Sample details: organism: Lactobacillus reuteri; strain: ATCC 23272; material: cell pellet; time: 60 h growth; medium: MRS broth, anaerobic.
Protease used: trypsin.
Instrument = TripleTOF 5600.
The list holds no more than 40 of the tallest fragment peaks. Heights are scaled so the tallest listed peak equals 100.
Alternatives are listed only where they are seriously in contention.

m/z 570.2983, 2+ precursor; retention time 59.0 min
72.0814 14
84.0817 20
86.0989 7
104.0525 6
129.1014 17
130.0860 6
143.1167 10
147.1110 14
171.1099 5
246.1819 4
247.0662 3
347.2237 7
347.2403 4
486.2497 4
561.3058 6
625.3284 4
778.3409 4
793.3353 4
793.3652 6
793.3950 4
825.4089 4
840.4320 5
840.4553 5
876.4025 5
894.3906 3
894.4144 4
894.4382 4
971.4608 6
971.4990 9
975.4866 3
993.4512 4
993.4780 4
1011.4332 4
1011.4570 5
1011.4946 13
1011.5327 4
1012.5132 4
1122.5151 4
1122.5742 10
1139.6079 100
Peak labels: 147.1110 y1 +K | 246.1819 y2 +V | 347.2237 y3 +T | 625.3284 y5 +YD | 825.4089 y7 +SL | 1011.4946 y9 +GE | 793.3652 b7 | 894.4144 b8 +T | 993.4780 b9 +V | 129.1014 y1-18 | 130.0860 y1-17 | 876.4025 b8-18 | 975.4866 b9-18 | 561.3058 prec-18^2+ | 72.0814 Imm-V | 84.0817 Imm-K-17 | 86.0989 Imm-L/I | 1012.5132 y9 M+1
Suggested sequence: KGESLYDTVK [0.99]
Molecular formula: C50H82N12O18 | Calculated mass: 1138.5870 Da | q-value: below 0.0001 | Protein: Aspartate carbamoyltransferase catalytic subunit (pyrB, A5VHS1) | Protein positions: 84-93 | Taxon: Limosilactobacillus reuteri